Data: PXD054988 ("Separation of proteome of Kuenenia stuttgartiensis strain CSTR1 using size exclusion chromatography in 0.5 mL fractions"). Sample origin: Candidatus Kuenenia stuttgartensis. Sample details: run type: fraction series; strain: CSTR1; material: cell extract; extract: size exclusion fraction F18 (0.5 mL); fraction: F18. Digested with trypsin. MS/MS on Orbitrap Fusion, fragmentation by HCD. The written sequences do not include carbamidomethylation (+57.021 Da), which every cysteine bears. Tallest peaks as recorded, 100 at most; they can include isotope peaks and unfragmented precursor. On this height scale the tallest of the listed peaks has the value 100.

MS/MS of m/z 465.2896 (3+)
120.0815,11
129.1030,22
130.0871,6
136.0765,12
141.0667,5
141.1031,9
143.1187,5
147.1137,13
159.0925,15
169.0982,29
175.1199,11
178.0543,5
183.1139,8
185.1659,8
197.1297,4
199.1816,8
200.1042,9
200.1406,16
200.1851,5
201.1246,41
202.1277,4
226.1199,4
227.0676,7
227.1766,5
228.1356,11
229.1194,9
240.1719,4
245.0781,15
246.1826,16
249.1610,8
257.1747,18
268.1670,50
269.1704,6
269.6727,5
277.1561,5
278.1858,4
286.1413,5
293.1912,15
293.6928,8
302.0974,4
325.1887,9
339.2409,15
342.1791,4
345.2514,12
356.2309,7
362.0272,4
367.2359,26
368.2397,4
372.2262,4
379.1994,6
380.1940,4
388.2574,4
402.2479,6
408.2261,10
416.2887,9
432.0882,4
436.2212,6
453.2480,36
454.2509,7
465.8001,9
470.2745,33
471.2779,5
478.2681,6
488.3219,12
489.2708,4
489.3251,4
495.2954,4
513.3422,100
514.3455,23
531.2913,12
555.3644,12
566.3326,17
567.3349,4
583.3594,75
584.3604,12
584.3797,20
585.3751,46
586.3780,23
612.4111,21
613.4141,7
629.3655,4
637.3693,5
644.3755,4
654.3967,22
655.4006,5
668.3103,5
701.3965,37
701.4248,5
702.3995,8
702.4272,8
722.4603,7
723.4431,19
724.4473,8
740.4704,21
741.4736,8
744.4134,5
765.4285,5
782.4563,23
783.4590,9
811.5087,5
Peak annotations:
y1: 147.1137
y2: 246.1826
y3: 345.2514
y4: 416.2887
y5: 513.3422
y5^2: 257.1747
y6: 612.4111
y7: 740.4704
y8: 811.5087
b3: 356.2309
b4: 470.2745
b5: 583.3594
b6: 654.3967
b7: 782.4563
y1-18: 129.1030
y1-17: 130.0871
y7-17: 723.4431
b2-17: 226.1199
b4-17: 453.2480
b5-17: 566.3326
b6-17: 637.3693
b7-17: 765.4285
a5: 555.3644
int. VPA: 268.1670
int. QVP: 325.1887
int. NIN: 342.1791
int. VPAV: 367.2359
int. VPA isotope: 269.1704
int. VPAV isotope: 368.2397
b4-17 isotope: 454.2509
b4 isotope: 471.2779
y5 isotope: 514.3455
b5-17 isotope: 567.3349
b5 isotope: 584.3604
y6 isotope: 613.4141
b6 isotope: 655.4006
y7-17 isotope: 724.4473
y7 isotope: 741.4736
b7 isotope: 783.4590
ID: KNINIAQVPAVVK
Reliability: confident, 99%
Mods: none; Error: +1.2 ppm; Share of listed intensity explained: 54%; Bond coverage: 10 of 12; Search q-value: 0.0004; Protein: PepSY domain-containing protein (KsCSTR_12210, Q1PY86); Protein's organism: Kuenenia stuttgartiensis; Neutral mass: 1392.847 Da; Residues the ladder does not order: K1-I3